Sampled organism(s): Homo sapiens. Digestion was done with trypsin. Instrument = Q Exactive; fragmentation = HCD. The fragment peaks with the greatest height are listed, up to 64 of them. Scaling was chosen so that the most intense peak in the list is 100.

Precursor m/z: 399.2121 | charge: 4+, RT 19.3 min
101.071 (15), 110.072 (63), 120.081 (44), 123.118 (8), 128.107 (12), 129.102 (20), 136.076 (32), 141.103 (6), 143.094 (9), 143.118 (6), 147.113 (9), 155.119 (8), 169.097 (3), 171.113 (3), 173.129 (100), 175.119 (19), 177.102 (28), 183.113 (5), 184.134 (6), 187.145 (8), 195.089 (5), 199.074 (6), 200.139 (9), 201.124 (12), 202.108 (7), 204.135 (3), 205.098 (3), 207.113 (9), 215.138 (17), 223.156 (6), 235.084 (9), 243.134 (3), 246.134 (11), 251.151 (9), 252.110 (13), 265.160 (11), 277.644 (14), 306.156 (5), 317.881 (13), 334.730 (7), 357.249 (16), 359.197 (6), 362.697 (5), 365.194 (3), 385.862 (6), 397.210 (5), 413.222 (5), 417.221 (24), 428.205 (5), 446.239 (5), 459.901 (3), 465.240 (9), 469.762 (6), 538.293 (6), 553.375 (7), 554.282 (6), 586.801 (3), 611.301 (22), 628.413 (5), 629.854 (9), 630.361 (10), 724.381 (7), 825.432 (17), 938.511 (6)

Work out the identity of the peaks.
101.071 (imm(Q)) | 110.072 (imm(H)) | 120.081 (imm(F)) | 143.118 (internal-LG-CO) | 171.113 (internal-LG) | 173.129 (a2) | 175.119 (y1) | 177.102 (internal-GF-CO) | 183.113 (b2-H2O) | 187.145 (internal-LT-CO) | 195.089 (internal-GH) | 201.124 (b2) | 205.098 (internal-GF) | 215.138 (internal-LT) | 223.156 (internal-HL-CO) | 251.151 (internal-HL) | 252.110 (internal-NH) | 277.644 (y4++) | 306.156 (y5++) | 359.197 (y9+++) | 362.697 (y6++) | 365.194 (internal-NHL) | 397.210 (y10+++) | 413.222 (y7++) | 417.221 (y3) | 446.239 (y11+++) | 465.240 (y12+++) | 469.762 (y8++) | 538.293 (y9++) | 554.282 (y4) | 586.801 (y10-NH3++) | 611.301 (y5) | 724.381 (y6) | 825.432 (y7) | 938.511 (y8)

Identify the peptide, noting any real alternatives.
TVGFNHLTLGHNQR 0.99

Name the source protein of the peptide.
Ribonuclease 3 (DROSHA, Q9NRR4), residues 1132 to 1145.

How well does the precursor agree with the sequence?
From the calculated m/z, 399.2116, an error of +1.3 ppm follows.

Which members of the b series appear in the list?
b2.

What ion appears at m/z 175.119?
m/z 175.119 is labelled y1, which refers to the last residue (R), charge 1+.